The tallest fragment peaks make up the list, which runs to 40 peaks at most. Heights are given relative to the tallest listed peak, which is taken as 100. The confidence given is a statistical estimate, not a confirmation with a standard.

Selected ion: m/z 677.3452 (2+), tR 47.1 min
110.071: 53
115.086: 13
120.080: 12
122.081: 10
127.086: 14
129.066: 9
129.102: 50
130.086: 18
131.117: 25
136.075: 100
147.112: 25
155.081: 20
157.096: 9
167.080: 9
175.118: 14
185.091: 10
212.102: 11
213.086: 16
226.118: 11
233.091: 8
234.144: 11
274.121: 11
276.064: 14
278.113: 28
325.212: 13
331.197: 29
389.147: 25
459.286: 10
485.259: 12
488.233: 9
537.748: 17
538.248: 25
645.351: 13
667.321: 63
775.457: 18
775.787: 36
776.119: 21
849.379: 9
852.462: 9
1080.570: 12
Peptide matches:
  LC[Carbamidomethyl]DLFM[Oxidation]VKPSK (99%)
Formula: C60H100N14O17S2
Monoisotopic mass: 1352.6832 Da
Source protein: Protein polybromo-1 (PBRM1, Q86U86)
Measured neutral mass: 1352.676 Da
Interpreted peaks: [(147.112, "y1"), (234.144, "y2"), (331.197, "y3"), (459.286, "y4"), (852.462, "y7"), (1080.570, "y9"), (274.121, "b2"), (389.147, "b3"), (129.102, "y1-H2O"), (130.086, "y1-NH3"), (645.351, "precursor-CH4SO²⁺"), (120.080, "F immonium")]

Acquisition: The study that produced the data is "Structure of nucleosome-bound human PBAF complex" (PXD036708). Source species: Homo sapiens. Sample details: strain: Expi293F; material: purified recombinant PBAF complex bound to acetylated nucleosome; treatment: DSS cross-linking with ADP-BeF3. The digestion used trypsin. The mass spectrometer used was Q Exactive, with HCD as the fragmentation method.